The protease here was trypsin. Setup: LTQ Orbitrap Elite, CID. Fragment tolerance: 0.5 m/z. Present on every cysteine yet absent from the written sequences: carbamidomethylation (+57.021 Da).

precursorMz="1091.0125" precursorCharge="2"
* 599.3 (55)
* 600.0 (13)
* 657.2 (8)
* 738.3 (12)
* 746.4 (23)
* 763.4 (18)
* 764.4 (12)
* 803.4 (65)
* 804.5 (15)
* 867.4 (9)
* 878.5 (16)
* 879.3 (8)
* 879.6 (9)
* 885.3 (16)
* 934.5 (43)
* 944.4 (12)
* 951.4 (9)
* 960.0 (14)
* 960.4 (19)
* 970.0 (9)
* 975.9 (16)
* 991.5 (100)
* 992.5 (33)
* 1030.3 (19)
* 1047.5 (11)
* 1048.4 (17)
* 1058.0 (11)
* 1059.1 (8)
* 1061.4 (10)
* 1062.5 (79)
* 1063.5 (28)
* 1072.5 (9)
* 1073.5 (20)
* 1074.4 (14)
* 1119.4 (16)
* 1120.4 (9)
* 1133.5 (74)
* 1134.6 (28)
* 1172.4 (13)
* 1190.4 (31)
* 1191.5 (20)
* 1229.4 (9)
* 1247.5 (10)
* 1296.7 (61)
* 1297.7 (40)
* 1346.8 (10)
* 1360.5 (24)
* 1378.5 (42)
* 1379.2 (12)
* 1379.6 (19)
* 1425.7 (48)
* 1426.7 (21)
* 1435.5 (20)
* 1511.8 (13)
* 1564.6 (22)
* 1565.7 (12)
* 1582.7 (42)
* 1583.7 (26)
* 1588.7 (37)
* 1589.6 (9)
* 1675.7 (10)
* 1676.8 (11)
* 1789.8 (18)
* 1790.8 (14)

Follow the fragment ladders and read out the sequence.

With m/z 1091.0125 and charge 2+, the precursor has a neutral mass of 2180.010 Da.

We read the y series from the C-terminus, starting from water plus a proton (19.018):
y(n) 599.3: +580.3 = a gap (residues unknown)
y(n) 746.4: +147.1 = F
y(n) 803.4: +57.0 = G
y(n) 934.5: +131.1 = M
y(n) 991.5: +57.0 = G
y(n) 1062.5: +71.0 = A
y(n) 1133.5: +71.0 = A
y(n) 1296.7: +163.2 = Y
y(n) 1425.7: +129.0 = E
y(n) 1588.7: +163.0 = Y
y(n) 1675.7: +87.0 = S
y(n) 1789.8: +114.1 = perhaps N, or G + G
Gap from the last y ion to MH+: 391.2 = a gap (residues unknown)

b series, N-terminal residue first, counted from a proton (1.007):
b(n) 885.3: +884.3 = a gap (residues unknown)
b(n) 1048.4: +163.1 = Y
b(n) 1119.4: +71.0 = A
b(n) 1190.4: +71.0 = A
b(n) 1247.5: +57.1 = G
b(n) 1378.5: +131.0 = M
b(n) 1435.5: +57.0 = G
b(n) 1582.7: +147.2 = F
From the last b ion to the whole peptide (MH+ - H2O): 580.3 = a gap (residues unknown)

So far the sequence reads [391.2 Da][114.1 Da]SYEYAAGMGF[580.3 Da], with masses in place of the unread parts.

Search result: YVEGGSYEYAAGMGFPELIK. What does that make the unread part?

YVE accounts for the 391.2 gap (calc. 391.174).
GG accounts for the 114.1 gap (calc. 114.043).
PELIK accounts for the 580.3 gap (calc. 580.358).
Total: 2180.014 Da calculated, 2180.010 Da from the precursor.

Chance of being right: 99%
Identified fragments: 599.3 [y5], 738.3 [b7-18], 746.4 [y6], 803.4 [y7], 804.5 [y7 M+1], 867.4 [b8-18 or y16^2], 885.3 [b8], 934.5 [y8], 960.0 [y18^2], 991.5 [y9], 992.5 [y9 M+1], 1030.3 [b9-18], 1048.4 [b9], 1062.5 [y10], 1063.5 [y10 M+1], 1119.4 [b10], 1120.4 [b10 M+1], 1133.5 [y11], 1134.6 [y11 M+1], 1172.4 [b11-18], 1190.4 [b11], 1191.5 [b11 M+1], 1229.4 [b12-18], 1247.5 [b12], 1296.7 [y12], 1297.7 [y12 M+1], 1360.5 [b13-18], 1378.5 [b13], 1425.7 [y13], 1426.7 [y13 M+1], 1435.5 [b14], 1564.6 [b15-18], 1565.7 [b15-18 M+1], 1582.7 [b15], 1583.7 [b15 M+1], 1588.7 [y14], 1589.6 [y14 M+1], 1675.7 [y15], 1676.8 [y15 M+1], 1789.8 [y17], 1790.8 [y17 M+1]